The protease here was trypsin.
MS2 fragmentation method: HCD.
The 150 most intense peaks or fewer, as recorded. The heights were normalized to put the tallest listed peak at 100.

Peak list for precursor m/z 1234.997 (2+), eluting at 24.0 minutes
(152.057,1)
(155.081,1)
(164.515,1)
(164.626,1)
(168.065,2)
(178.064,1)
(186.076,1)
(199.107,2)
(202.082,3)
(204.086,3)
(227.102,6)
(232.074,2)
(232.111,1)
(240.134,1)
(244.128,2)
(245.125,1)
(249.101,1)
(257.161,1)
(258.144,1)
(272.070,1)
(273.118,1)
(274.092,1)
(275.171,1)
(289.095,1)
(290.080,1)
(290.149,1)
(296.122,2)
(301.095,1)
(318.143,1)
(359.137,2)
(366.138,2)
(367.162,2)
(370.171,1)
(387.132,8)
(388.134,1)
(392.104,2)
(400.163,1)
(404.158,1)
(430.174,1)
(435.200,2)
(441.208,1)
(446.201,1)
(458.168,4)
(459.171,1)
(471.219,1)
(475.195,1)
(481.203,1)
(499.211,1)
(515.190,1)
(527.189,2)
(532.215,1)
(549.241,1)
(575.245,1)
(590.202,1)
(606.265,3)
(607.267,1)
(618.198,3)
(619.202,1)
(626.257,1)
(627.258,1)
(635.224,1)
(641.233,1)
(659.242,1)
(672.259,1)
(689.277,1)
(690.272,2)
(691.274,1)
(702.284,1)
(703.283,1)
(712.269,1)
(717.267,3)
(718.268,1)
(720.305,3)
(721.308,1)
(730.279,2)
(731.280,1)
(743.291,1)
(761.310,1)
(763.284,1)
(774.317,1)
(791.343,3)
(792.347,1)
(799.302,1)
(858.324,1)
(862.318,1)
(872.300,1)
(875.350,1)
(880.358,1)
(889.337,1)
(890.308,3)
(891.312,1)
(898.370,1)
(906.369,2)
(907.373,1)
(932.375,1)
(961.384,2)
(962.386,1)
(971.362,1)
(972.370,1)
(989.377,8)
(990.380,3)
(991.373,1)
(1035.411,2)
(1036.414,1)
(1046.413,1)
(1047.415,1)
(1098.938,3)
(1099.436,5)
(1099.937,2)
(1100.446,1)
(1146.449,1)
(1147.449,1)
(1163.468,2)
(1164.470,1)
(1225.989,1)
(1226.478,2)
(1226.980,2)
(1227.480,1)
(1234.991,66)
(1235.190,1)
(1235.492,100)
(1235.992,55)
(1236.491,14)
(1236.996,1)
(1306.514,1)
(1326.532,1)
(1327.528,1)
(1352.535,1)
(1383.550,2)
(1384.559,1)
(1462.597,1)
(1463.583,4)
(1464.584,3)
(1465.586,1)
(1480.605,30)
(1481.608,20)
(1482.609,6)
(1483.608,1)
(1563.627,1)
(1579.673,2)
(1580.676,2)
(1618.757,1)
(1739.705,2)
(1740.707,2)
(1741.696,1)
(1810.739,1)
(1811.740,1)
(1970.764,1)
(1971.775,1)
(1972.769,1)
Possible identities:
- SGGAPEC[Carbamidomethyl]AC[Carbamidomethyl]VPGYQEDANGNC[Carbamidomethyl]QK	99%
Mods: carbamidomethylation on C7, carbamidomethylation on C9 and carbamidomethylation on C21
Calculated mass: 2467.9791 Da
Cleavages seen: 19 of 22
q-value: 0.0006
Peak labels:
155.081	internal PG
199.107	internal PE-28
202.082	b(3)
227.102	internal PE
232.074	internal C[Carbamidomethyl]A
245.125	a(4)
257.161	y(2)-18
258.144	y(2)-17
272.070	internal EC[Carbamidomethyl]-18
273.118	b(4)
275.171	y(2)
289.095	internal C[Carbamidomethyl]Q
290.080	internal EC[Carbamidomethyl]
318.143	internal PGY
370.171	b(5)
387.132	internal PEC[Carbamidomethyl]
388.134	internal PEC[Carbamidomethyl] isotope
392.104	internal C[Carbamidomethyl]AC[Carbamidomethyl]
435.200	y(3)
446.201	internal PGYQ
458.168	internal APEC[Carbamidomethyl]
459.171	internal APEC[Carbamidomethyl] isotope
471.219	a(6)
481.203	b(6)-18
499.211	b(6)
532.215	y(4)-17
549.241	y(4)
575.245	internal PGYQE
606.265	y(5)
607.267	y(5) isotope
618.198	internal PEC[Carbamidomethyl]AC[Carbamidomethyl]
619.202	internal PEC[Carbamidomethyl]AC[Carbamidomethyl] isotope
641.233	b(7)-18
659.242	b(7)
690.272	internal PGYQED
691.274	internal PGYQED isotope
702.284	a(8)
703.283	y(6)-17
712.269	b(8)-18
717.267	internal PEC[Carbamidomethyl]AC[Carbamidomethyl]V
718.268	internal PEC[Carbamidomethyl]AC[Carbamidomethyl]V isotope
720.305	y(6)
721.308	y(6) isotope
730.279	b(8)
731.280	b(8) isotope
774.317	y(7)-17
791.343	y(7)
792.347	y(7) isotope
862.318	a(9)
872.300	b(9)-18
889.337	y(8)-17
890.308	b(9)
891.312	b(9) isotope
906.369	y(8)
907.373	y(8) isotope
961.384	a(10)
962.386	a(10) isotope
971.362	b(10)-18
972.370	b(10)-18 isotope
989.377	b(10)
990.380	b(10) isotope
1035.411	y(9)
1036.414	y(9) isotope
1098.938	y(19)^2
1099.436	y(19)^2 isotope
1099.937	y(19)^2 2nd isotope
1100.446	y(19)^2 3rd isotope
1146.449	y(10)-17
1147.449	y(10)-17 isotope
1163.468	y(10)
1164.470	y(10) isotope
1225.989	precursor-18^2
1226.478	precursor-17^2
1226.980	precursor-17^2 isotope
1227.480	precursor-17^2 2nd isotope
1234.991	precursor^2
1235.492	precursor^2 isotope
1235.992	precursor^2 2nd isotope
1236.491	precursor^2 3rd isotope
1306.514	b(13)
1326.532	y(11)
1327.528	y(11) isotope
1383.550	y(12)
1384.559	y(12) isotope
1462.597	y(13)-18
1463.583	y(13)-17
1464.584	y(13)-17 isotope
1465.586	y(13)-17 2nd isotope
1480.605	y(13)
1481.608	y(13) isotope
1482.609	y(13) 2nd isotope
1483.608	y(13) 3rd isotope
1579.673	y(14)
1580.676	y(14) isotope
1739.705	y(15)
1740.707	y(15) isotope
1741.696	y(15) 2nd isotope
1810.739	y(16)
1811.740	y(16) isotope
1970.764	y(17)
1971.775	y(17) isotope
1972.769	y(17) 2nd isotope